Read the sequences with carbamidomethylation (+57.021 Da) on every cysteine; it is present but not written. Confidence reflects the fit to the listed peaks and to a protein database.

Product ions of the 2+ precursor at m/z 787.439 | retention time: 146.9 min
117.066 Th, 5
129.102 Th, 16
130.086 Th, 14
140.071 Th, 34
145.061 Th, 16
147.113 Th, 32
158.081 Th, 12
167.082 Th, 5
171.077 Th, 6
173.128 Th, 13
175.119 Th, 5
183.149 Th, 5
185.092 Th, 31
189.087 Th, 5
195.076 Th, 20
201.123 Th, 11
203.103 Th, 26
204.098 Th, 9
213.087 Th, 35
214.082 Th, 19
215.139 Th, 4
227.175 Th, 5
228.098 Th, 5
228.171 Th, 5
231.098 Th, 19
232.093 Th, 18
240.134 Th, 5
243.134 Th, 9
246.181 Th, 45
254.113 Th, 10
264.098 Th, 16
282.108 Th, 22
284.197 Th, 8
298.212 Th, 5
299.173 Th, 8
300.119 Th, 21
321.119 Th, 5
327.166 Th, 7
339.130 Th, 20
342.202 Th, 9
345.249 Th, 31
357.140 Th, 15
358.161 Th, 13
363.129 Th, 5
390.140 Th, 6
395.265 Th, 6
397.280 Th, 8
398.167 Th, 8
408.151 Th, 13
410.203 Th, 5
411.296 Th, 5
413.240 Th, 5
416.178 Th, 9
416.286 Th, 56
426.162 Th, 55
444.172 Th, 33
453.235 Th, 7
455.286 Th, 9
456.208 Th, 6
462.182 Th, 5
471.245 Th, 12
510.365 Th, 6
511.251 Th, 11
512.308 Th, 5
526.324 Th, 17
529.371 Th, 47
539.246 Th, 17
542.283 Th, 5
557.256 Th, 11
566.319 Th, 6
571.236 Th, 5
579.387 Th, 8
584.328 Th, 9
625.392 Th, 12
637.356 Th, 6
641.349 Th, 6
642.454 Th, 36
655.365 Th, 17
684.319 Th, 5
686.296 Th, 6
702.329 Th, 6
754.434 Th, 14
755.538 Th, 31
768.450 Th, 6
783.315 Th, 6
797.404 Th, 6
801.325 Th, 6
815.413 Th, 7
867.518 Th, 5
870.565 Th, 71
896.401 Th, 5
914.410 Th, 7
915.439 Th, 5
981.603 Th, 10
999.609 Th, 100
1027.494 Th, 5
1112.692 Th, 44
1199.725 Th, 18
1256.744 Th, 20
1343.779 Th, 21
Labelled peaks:
147.113: y1
246.181: y2
345.249: y3
416.286: y4
529.371: y5
642.454: y6
755.538: y7
870.565: y8
999.609: y9
1112.692: y10
1199.725: y11
1256.744: y12
1343.779: y13
231.098: b2
462.182: b5
129.102: y1-H2O
130.086: y1-NH3
228.171: y2-H2O
981.603: y9-H2O
213.087: b2-H2O
300.119: b3-H2O
357.140: b4-H2O
444.172: b5-H2O
557.256: b6-H2O
686.296: b7-H2O
801.325: b8-H2O
914.410: b9-H2O
1027.494: b10-H2O
203.103: a2
117.066: SG-CO internal
145.061: SG internal
171.077: TS-H2O internal
173.128: SL-CO internal
189.087: TS internal
201.123: SL internal
214.082: SGS-H2O internal
215.139: LE-CO internal
227.175: LL internal
232.093: SGS internal
243.134: LE internal
284.197: LAV internal
298.212: LLA internal
342.202: DLL internal
358.161: LED internal
397.280: LLAV internal
411.296: LLLA internal
455.286: DLLL internal
471.245: LEDL internal
Peptide: ETSGSLEDLLLAVVK - 99%
Mods: none; Monoisotopic mass: 1572.8611 Da; Intensity explained: 64%; Backbone bonds with an ion: 13 of 14; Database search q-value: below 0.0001; Protein match: Annexin (anxa5b, A0A8C4I3G3); Precursor neutral mass: 1572.863 Da; Order not shown by the fragments: E1-T2

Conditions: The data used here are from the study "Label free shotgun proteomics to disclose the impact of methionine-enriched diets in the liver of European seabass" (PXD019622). Origin (species): Dicentrarchus labrax. For digestion, trypsin was used. MS instrument: Q Exactive.